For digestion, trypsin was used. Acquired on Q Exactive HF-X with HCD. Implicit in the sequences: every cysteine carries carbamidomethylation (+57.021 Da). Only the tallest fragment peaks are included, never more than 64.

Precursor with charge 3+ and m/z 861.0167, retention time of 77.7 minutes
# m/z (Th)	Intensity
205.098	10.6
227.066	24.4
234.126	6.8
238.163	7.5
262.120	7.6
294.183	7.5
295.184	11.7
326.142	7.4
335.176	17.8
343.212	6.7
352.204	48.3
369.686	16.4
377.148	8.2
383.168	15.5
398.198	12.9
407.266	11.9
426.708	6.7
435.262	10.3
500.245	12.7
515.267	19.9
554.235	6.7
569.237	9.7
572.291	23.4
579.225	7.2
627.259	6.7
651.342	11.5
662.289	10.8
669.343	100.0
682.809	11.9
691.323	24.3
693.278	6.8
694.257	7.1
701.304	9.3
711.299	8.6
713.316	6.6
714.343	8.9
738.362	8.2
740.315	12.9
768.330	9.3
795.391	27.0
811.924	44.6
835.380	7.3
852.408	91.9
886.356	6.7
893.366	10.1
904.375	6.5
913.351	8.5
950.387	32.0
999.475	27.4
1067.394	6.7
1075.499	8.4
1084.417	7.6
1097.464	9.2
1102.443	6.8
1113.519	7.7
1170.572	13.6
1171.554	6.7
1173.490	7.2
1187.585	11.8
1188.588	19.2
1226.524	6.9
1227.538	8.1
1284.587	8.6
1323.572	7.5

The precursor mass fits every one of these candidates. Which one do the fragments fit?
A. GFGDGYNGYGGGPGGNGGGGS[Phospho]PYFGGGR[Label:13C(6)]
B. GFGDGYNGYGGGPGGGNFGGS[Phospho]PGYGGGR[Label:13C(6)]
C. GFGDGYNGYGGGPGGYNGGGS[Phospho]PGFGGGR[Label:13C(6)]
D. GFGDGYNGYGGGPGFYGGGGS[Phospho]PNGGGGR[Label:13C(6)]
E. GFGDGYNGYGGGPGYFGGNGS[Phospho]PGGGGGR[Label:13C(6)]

Result: B, GFGDGYNGYGGGPGGGNFGGS[Phospho]PGYGGGR[Label:13C(6)].

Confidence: almost certain
What each peak is:
* 669.343 = y7
* 852.408 = y10-H3PO4
* 352.204 = y4
* 950.387 = y10
* 999.475 = y11-H3PO4
* 795.391 = y9-H3PO4
* 691.323 = y16-H3PO4 2+
* 572.291 = y6
* 515.267 = y5
* 335.176 = y7 2+
* 369.686 = y8-H3PO4 2+
* 383.168 = PGGGN internal
* 398.198 = y9-H3PO4 2+
* 740.315 = y16 2+
* 500.245 = y11-H3PO4 2+
* 295.184 = y3
* 205.098 = b2
* 893.366 = y9
* 1097.464 = y11
* 1284.587 = y15-H3PO4
* 913.351 = b9-H2O
* 738.362 = y8-H3PO4
* 377.148 = b4
* 1113.519 = y12-H3PO4
* 262.120 = b3
* 1084.417 = b12-H2O
* 238.163 = y2
* 579.225 = b6-H2O
* 694.257 = b7-NH3
* 234.126 = a3
* 426.708 = y10-H3PO4 2+